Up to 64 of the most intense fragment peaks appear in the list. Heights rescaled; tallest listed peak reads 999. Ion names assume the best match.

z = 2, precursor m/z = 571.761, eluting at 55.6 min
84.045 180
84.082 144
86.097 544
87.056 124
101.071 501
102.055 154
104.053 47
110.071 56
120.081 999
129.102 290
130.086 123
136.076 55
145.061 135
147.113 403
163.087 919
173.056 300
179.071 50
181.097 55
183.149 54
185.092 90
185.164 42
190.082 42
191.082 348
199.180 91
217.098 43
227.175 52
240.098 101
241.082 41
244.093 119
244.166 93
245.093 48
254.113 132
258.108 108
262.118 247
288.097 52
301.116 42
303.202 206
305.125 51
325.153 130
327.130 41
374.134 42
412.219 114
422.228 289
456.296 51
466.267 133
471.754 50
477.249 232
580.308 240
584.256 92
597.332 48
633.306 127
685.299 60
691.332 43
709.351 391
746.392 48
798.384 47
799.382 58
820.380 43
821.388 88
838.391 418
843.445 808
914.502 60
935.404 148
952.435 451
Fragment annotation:
147.11 → y1 +K
303.20 → y3 +GV
466.27 → y4 +Y
580.31 → y5 +N
709.35 → y6 +E
838.39 → y7 +E
952.44 → y8 +N
191.08 → b1 +[+43.0058]-F
305.13 → b2 +N
129.10 → y1-H2O
130.09 → y1-NH3
691.33 → y6-H2O
820.38 → y7-H2O
935.40 → y8-NH3
288.10 → b2-NH3
163.09 → a1
244.09 → int NE
84.05 → immonium E-H2O
84.08 → immonium K-NH3
87.06 → immonium N
102.06 → immonium E
120.08 → immonium F
136.08 → immonium Y
Peptide candidates:
1. [+43.0058]-FNEENYGVK | near certain
Modifications: carbamylation on the N-terminus
Elemental formula: C50H71N13O18
Cleavages seen: 7 of 8
Source protein: Ataxin-2-like protein (ATXN2L, Q8WWM7)
Location: 259-267

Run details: This sample is of Homo sapiens origin. Recorded for this sample: strain: U2OS; extract: His10-SUMO-2 conjugate purification (denaturing). Peptides were produced with trypsin as the protease. Fragmented by HCD.